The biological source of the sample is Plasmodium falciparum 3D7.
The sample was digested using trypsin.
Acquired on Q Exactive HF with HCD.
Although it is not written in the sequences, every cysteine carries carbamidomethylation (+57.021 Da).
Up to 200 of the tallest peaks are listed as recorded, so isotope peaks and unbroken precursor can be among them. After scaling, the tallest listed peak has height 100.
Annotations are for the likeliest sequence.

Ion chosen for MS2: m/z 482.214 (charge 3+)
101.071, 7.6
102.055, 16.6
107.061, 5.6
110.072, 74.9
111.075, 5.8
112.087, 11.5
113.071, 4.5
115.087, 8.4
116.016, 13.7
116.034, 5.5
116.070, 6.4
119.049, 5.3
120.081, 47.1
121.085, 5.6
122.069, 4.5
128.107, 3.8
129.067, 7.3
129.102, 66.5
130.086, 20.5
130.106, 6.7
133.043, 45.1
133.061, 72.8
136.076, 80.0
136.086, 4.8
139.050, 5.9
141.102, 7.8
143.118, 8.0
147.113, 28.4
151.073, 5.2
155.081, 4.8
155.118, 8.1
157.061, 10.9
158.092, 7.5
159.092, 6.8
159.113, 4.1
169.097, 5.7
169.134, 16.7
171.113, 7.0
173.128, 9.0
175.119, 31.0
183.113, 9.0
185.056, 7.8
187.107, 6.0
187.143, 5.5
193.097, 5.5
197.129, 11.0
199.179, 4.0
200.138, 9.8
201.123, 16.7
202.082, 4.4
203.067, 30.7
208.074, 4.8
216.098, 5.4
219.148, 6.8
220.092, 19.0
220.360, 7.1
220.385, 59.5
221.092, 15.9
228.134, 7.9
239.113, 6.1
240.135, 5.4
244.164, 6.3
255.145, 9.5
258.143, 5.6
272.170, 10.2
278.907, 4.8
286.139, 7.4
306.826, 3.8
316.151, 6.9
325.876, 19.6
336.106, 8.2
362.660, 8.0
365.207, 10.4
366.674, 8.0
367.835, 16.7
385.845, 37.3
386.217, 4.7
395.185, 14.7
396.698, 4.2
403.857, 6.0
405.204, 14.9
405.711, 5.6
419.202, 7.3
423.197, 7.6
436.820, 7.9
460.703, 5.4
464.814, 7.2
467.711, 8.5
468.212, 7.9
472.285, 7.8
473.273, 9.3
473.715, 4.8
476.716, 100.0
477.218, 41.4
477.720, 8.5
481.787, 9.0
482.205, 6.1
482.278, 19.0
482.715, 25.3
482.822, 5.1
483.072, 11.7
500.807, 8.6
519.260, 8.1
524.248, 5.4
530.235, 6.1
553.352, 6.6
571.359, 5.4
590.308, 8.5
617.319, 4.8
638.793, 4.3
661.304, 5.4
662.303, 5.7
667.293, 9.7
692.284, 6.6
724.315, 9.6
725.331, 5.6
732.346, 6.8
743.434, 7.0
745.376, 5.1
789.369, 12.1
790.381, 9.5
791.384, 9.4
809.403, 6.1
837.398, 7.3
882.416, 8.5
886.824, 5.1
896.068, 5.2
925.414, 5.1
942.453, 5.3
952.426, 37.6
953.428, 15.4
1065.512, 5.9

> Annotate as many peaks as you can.
- y1 +N, 133.061
- y2 +S, 220.092
- b2 +YG, 221.092
- b5 +AHT, 530.235
- b6 +H, 667.293
- b7 +G, 724.315
- b7++, 362.660
- b8 +I, 837.398
- b8++, 419.202
- b9 +D, 952.426
- b9++, 476.716
- b10 +I, 1065.512
- y1-NH3, 116.034
- y2-H2O, 202.082
- y2-NH3, 203.067
- b9-H2O++, 467.711
- b10-H2O++, 524.248
- a2, 193.097
- a8, 809.403
- internal GID, 286.139
- internal HGID, 423.197
- immonium H, 110.072
- immonium C(cam), 133.043
- immonium Y, 136.076
- immonium H isotope, 111.075
- b9-H2O++ isotope, 468.212
- b9++ isotope, 477.218
- b9++ 2nd isotope, 477.720
- b9 isotope, 953.428

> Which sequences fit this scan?
YGAHTHGIDICSN (high)

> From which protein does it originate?
Phosphoethanolamine N-methyltransferase (PMT, Q8IDQ9), residues 77 to 89.

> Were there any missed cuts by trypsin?
No missed cleavages.

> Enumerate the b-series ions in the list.
b2, b5, b6, b7, b8, b9 and b10.

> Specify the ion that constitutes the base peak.
Peak at m/z 476.716, assigned b9++: the first 9 residues (YGAHTHGID), charge 2+.